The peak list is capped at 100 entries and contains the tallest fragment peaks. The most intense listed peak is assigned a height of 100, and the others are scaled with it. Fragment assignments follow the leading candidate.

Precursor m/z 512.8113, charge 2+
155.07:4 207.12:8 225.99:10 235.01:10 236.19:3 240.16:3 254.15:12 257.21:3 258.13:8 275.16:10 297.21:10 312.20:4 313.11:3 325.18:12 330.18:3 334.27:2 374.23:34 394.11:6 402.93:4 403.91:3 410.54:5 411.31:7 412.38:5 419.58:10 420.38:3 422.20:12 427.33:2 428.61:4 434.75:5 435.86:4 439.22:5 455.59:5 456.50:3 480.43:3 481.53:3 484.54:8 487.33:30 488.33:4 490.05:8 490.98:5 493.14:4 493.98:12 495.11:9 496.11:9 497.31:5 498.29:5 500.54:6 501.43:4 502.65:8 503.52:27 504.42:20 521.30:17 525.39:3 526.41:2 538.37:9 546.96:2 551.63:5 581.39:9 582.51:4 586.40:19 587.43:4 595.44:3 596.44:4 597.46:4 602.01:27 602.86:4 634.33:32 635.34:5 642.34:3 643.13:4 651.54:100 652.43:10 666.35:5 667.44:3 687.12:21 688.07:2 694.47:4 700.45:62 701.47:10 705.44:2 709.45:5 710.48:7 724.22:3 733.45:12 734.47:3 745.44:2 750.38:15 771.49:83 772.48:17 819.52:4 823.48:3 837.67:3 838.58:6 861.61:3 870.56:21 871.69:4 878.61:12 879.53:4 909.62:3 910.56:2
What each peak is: 275.16 y2+; 374.23 y3+; 487.33 y4+; 586.40 y5+; 700.45 y6+; 771.49 y7+; 870.56 y8+; 155.07 b2+; 254.15 b3+; 325.18 b4+; 439.22 b5+; 538.37 b6+; 651.54 b7+; 750.38 b8+; 878.61 b9+; 257.21 y2-H2O+; 258.13 y2-NH3+; 422.20 b5-NH3+; 521.30 b6-NH3+; 634.33 b7-NH3+; 733.45 b8-NH3+; 297.21 a4+; 488.33 y4+ iso1; 587.43 y5+ iso1; 635.34 b7-NH3+ iso1; 652.43 b7+ iso1; 701.47 y6+ iso1; 734.47 b8-NH3+ iso1; 772.48 y7+ iso1; 871.69 y8+ iso1; 879.53 b9+ iso1
Putative IDs: {"GPVANVLVQK": 0.99}
Modifications: none
Elemental formula: C46H81N13O13
Calculated monoisotopic mass: 1023.6077 Da
Error: +0.4 ppm
Backbone bonds with an ion: 8 of 9
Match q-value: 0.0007
Species: Butyrivibrio fibrisolvens
Order taken from the database: G1-P2

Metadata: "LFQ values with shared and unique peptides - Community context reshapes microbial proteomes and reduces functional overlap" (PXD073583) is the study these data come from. Sample conditions: medium: YCFA medium. Protein cleavage by trypsin. Precursor fragmentation: CID. Fragment tolerance: 0.5 m/z.